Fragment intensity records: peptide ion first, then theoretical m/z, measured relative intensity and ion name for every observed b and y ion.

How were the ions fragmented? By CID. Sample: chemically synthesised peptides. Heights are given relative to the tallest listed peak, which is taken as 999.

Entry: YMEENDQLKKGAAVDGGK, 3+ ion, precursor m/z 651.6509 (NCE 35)
• peak 261.156 90 <y3>
• peak 295.111 90 <b2>
• peak 376.183 20 <y4>
• peak 401.725 10 <y9++>
• peak 424.154 50 <b3>
• peak 475.251 50 <y5>
• peak 546.288 110 <y6>
• peak 553.196 40 <b4>
• peak 576.255 20 <b9++>
• peak 617.325 90 <y7>
• peak 640.303 140 <b10++>
• peak 643.857 20 <y13++>
• peak 668.814 50 <b11++>
• peak 674.347 120 <y8>
• peak 700.878 200 <y14++>
• peak 704.332 90 <b12++>
• peak 739.851 40 <b13++>
• peak 765.400 220 <y15++>
• peak 782.266 10 <b6>
• peak 789.385 30 <b14++>
• peak 829.921 999 <y16++>
• peak 846.898 90 <b15++>
• peak 875.409 20 <b16++>
• peak 895.441 220 <y17++>
• peak 903.920 10 <b17++>
• peak 910.325 20 <b7>
• peak 1043.621 10 <y11>

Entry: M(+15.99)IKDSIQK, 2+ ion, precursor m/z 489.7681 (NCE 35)
• peak 147.113 143 <y1>
• peak 252.628 178 <b4++>
• peak 261.127 143 <b2>
• peak 275.171 143 <y2>
• peak 352.686 71 <b6++>
• peak 359.708 285 <y6++>
• peak 388.255 71 <y3>
• peak 389.222 178 <b3>
• peak 416.250 428 <y7++>
• peak 475.287 999 <y4>
• peak 504.249 535 <b4>
• peak 590.314 606 <y5>
• peak 591.281 214 <b5>
• peak 704.365 392 <b6>
• peak 718.409 999 <y6>
• peak 832.423 428 <b7>

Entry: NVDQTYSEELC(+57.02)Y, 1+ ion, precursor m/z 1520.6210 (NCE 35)
• peak 457.204 10 <b4>
• peak 558.252 40 <b5>
• peak 584.238 20 <y4>
• peak 713.281 20 <y5>
• peak 721.315 180 <b6>
• peak 800.313 120 <y6>
• peak 808.347 70 <b7>
• peak 937.390 160 <b8>
• peak 963.376 160 <y7>
• peak 1064.424 90 <y8>
• peak 1066.432 490 <b9>
• peak 1179.516 999 <b10>
• peak 1192.483 70 <y9>
• peak 1307.510 70 <y10>
• peak 1339.547 949 <b11>
• peak 1406.578 20 <y11>

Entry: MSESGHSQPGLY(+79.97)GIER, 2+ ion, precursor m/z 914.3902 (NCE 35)
• peak 304.162 20 <y2>
• peak 417.246 10 <y3>
• peak 471.193 10 <b9++>
• peak 474.267 60 <y4>
• peak 499.703 10 <b10++>
• peak 556.245 30 <b11++>
• peak 600.276 20 <y10++>
• peak 629.235 140 <b6>
• peak 668.806 80 <y11++>
• peak 677.760 20 <b12++>
• peak 697.317 30 <y12++>
• peak 706.271 20 <b13++>
• peak 716.267 130 <b7>
• peak 717.297 190 <y5>
• peak 740.833 80 <y13++>
• peak 762.813 20 <b14++>
• peak 805.354 90 <y14++>
• peak 827.334 110 <b15++>
• peak 830.381 50 <y6>
• peak 844.325 500 <b8>
• peak 848.870 60 <y15++>
• peak 887.402 170 <y7>
• peak 941.378 40 <b9>
• peak 984.455 999 <y8>
• peak 998.400 30 <b10>
• peak 1111.484 30 <b11>
• peak 1112.514 30 <y9>
• peak 1199.546 220 <y10>
• peak 1336.604 30 <y11>
• peak 1354.513 30 <b12>
• peak 1393.626 20 <y12>
• peak 1524.619 20 <b14>
• peak 1653.661 60 <b15>

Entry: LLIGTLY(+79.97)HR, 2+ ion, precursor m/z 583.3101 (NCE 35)
• peak 175.119 30 <y1>
• peak 227.175 140 <b2>
• peak 312.178 40 <y2>
• peak 334.649 20 <y4++>
• peak 340.259 60 <b3>
• peak 385.173 50 <y5++>
• peak 397.281 30 <b4>
• peak 413.684 140 <y6++>
• peak 470.226 559 <y7++>
• peak 496.254 50 <b8++>
• peak 498.329 490 <b5>
• peak 526.768 170 <y8++>
• peak 555.208 999 <y3>
• peak 611.413 10 <b6>
• peak 668.292 130 <y4>
• peak 769.339 100 <y5>
• peak 826.361 330 <y6>
• peak 854.442 20 <b7>
• peak 939.445 290 <y7>
• peak 991.501 40 <b8>
• peak 1052.529 20 <y8>